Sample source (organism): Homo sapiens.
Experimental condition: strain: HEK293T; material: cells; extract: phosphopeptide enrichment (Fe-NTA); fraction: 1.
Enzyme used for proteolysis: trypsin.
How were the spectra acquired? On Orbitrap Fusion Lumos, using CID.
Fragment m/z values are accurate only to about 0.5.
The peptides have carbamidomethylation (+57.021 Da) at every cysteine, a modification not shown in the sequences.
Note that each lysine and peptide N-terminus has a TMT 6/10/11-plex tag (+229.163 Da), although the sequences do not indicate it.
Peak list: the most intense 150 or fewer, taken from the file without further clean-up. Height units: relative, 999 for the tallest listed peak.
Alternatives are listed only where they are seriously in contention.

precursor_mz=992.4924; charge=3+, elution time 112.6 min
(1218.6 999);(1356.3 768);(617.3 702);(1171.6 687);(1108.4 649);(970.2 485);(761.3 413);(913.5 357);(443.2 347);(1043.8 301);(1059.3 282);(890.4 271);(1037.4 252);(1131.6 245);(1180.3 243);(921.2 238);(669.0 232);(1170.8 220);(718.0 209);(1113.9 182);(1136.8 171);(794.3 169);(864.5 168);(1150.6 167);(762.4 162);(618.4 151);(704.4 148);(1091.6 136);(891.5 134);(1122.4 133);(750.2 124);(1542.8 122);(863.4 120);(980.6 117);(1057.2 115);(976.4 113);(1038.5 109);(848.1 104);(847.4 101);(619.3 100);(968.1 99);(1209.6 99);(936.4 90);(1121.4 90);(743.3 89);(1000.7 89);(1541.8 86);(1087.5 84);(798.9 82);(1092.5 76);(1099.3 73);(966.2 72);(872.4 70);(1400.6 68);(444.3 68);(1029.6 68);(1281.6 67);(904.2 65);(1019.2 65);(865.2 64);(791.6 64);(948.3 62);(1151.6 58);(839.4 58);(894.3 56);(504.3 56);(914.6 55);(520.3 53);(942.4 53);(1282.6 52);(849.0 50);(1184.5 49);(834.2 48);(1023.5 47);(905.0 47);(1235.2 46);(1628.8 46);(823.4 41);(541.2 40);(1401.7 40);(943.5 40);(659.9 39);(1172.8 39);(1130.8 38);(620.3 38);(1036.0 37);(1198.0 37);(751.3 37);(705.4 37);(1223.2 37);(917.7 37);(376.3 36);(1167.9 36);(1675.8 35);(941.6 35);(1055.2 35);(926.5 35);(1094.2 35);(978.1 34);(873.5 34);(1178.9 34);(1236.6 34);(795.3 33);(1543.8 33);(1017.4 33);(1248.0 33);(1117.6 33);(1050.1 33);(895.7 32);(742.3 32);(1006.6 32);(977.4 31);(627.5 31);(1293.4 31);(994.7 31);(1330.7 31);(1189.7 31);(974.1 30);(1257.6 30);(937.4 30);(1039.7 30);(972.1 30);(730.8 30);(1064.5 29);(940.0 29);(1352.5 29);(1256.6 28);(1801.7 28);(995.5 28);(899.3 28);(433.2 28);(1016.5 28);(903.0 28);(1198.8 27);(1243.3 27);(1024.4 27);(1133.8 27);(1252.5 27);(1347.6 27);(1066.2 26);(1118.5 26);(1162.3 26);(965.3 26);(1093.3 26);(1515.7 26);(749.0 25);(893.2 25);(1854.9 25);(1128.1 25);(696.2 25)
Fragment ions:
376.3: y1 +K
433.2: y2 +G
520.3: y3 +S
617.3: y4 +P
704.4: y5 +S
761.3: y6 +G
890.4: y7 +E
1037.4: y8 +F
1150.6: y9 +L
1281.6: y10 +M
1541.8: y12 +FL
1854.9: y15 +PTD
1091.6: y18 2+ +PTE
541.2: b3 +SGS[Phospho]
794.3: b5 +PR
1121.4: b8 +PTE
718.0: b11 2+ +PTD
848.1: b13 2+ +FL
913.5: b14 2+ +M
970.2: b15 2+ +L
1043.8: b16 2+ +F
1108.4: b17 2+ +E
1136.8: b18 2+ +G
1180.3: b19 2+ +S
743.3: y6-H2O
872.4: y7-H2O
443.2: b3-H3PO4
1023.5: b8-H3PO4
669.0: b11-H3PO4 2+
742.3: b12-H3PO4 2+
798.9: b13-H3PO4 2+
864.5: b14-H3PO4 2+
921.2: b15-H3PO4 2+
994.7: b16-H3PO4 2+
1059.3: b17-H3PO4 2+
1087.5: b18-H3PO4 2+
1223.2: b21-H3PO4 2+
863.4: a6
1218.6: b9 or y20 2+
444.3: b3-H3PO4 isotope
618.4: y4 isotope
705.4: y5 isotope
762.4: y6 isotope
795.3: b5 isotope
873.5: y7-H2O isotope
1024.4: b8-H3PO4 isotope
1038.5: y8 isotope
1151.6: y9 isotope
1282.6: y10 isotope
Potential peptides:
1. SGS[Phospho]PRPTEPTDFLMLFEGSPSGK (0.90)
2. S[Phospho]GSPRPTEPTDFLMLFEGSPSGK (0.05)
Localization is not certain.
PTMs: phosphorylation on S3
Elemental formula: C123[13C]8H206N29[15N]2O43PS
Calculated mass: 2974.4553 Da
Error: +0.0 ppm
Explained intensity: 57%
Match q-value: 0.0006
From protein: Centrosomal protein of 131 kDa (CEP131, Q9UPN4)
Location: 87-109
Protein's organism: Homo sapiens
Residues the ladder does not order: S1-S3, P4-R5, P6-E8, P9-D11, F12-L13